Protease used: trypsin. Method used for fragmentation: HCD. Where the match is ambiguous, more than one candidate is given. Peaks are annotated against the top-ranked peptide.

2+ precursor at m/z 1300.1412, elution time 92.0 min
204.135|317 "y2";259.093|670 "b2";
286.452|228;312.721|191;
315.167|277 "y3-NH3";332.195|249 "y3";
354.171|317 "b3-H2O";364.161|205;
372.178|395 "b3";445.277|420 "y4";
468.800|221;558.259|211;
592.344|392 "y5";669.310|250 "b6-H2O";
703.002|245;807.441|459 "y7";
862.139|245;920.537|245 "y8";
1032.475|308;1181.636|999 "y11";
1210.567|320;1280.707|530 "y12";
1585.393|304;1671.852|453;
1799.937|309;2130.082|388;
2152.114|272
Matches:
1) EEIVDTNGAGDAFVGGFLSQFIQGK - good
Bond coverage: 10 of 24
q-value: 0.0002